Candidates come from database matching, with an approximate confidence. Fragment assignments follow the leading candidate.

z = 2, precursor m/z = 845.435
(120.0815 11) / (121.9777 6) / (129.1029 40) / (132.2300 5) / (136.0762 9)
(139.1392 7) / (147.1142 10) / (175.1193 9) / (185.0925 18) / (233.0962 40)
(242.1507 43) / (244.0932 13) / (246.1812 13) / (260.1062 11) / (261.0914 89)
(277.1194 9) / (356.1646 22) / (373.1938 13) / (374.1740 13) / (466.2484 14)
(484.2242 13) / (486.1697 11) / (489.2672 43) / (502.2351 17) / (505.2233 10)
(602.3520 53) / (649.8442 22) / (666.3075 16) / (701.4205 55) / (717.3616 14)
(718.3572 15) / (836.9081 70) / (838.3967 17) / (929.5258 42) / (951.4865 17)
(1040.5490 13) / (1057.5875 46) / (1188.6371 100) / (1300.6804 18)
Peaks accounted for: 147.1142: y1 +K, 246.1812: y2 +V, 489.2672: y4 +NE, 602.3520: y5 +L, 701.4205: y6 +V, 929.5258: y8 +DI, 1057.5875: y9 +Q, 1188.6371: y10 +M, 261.0914: b2 +EM, 374.1740: b3 +L, 502.2351: b4 +Q, 129.1029: y1-H2O, 1040.5490: y9-NH3, 649.8442: y11-H2O^2, 356.1646: b3-H2O, 484.2242: b4-H2O, 233.0962: a2, 836.9081: precursor-NH3^2, 242.1507: internal LQ, 244.0932: internal QD, 260.1062: internal QM, 373.1938: internal MLQ
Peptide: EMLQMQDIVLNEVK
Conf.: confident, 99%
Lower-ranked matches: -
PTMs: none; Formula: C72H124N18O24S2; Calculated mass: 1688.8477 Da; Share of listed intensity explained: 79%; Taxon: Homo sapiens

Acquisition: Sample organism: Homo sapiens. Note that fragmentation was by HCD.